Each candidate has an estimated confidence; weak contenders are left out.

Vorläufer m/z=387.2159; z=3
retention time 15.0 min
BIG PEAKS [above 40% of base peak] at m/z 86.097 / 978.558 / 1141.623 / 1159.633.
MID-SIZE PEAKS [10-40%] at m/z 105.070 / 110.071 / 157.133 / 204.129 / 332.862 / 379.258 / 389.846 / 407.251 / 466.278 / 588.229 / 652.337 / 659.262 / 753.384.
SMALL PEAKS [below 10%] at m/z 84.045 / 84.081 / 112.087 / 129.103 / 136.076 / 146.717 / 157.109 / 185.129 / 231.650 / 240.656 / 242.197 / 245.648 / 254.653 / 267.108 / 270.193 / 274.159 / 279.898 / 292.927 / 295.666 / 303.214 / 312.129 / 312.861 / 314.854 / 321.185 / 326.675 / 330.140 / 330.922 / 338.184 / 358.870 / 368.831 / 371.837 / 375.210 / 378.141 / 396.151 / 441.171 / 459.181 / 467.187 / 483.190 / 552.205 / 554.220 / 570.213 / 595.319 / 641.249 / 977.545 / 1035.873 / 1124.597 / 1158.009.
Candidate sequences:
1. RIHTGEKRY | 60%
2. RLHTGEKRY | 40%
Mass alone cannot separate the I and L versions.
Ion assignments, assuming the first: imm. E-H2O at 84.05, imm. K-NH3 at 84.08, imm. L/I at 86.10, imm. H at 110.07, imm. R-NH3 at 112.09, imm. Y at 136.08, b3(2+) at 204.13, a2 at 242.20, b4-H2O(2+) at 245.65, b4(2+) at 254.65, b2 at 270.19, b5-H2O(2+) at 274.16, y5(2+) at 326.68, y2 at 338.18, a3 at 379.26, b3 at 407.25, y3 at 466.28, y4 at 595.32, y5 at 652.34, y6 at 753.38, b8 at 978.56, precursor at 1159.63

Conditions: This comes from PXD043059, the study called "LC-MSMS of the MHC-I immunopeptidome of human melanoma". This one is from Homo sapiens. Sample details: extract: MHC class I immunoprecipitated peptides. Take into account that no protease digestion was applied to these peptides. Data were collected on orbitrap.